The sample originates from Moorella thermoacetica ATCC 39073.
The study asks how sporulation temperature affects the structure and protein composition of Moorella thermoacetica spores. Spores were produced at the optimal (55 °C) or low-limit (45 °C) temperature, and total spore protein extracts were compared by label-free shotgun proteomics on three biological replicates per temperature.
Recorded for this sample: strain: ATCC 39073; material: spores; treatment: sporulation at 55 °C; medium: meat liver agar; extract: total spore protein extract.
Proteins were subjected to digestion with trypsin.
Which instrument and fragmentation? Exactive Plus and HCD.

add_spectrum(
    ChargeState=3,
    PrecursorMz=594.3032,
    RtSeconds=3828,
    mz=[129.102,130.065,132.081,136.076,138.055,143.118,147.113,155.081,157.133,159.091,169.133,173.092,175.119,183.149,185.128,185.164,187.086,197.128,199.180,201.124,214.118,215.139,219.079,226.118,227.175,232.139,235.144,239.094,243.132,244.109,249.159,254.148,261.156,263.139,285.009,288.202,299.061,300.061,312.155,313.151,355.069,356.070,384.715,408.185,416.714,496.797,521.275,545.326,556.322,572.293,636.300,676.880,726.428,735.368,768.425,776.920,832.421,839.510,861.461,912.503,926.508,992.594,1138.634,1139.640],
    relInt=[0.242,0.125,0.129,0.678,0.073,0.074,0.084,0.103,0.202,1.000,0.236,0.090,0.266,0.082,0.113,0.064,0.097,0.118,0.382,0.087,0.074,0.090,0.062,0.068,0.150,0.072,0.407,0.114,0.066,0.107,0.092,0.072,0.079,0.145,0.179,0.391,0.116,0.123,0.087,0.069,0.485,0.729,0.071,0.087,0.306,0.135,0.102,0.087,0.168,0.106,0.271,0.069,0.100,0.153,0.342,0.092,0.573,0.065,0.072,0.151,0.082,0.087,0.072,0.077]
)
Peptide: YVATASIGWPVDLM[Oxidation]NK 0.99
Formula: C81H125N19O24S | Calculated mass: 1779.8866 Da | Matched intensity: 41% | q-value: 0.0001 | Protein's organism: Moorella thermoacetica | Measured neutral mass: 1779.888 Da | Order not shown by the fragments: Y1-V2, A3-W9
Peak labels:
| m/z | ion |
|---|---|
| 159.09 | immonium W |
| 136.08 | immonium Y |
| 832.42 | y7 |
| 235.14 | a2 |
| 768.43 | y7-64 |
| 416.71 | y7^2 |
| 636.30 | y5 |
| 129.10 | y1-18 |
| 735.37 | y6 |
| 263.14 | b2 |
| 521.28 | y4 |
| 408.19 | y3 |
| 312.16 | PVD internal |
| 147.11 | y1 |
| 261.16 | y2 |
| 384.72 | y7-64^2 |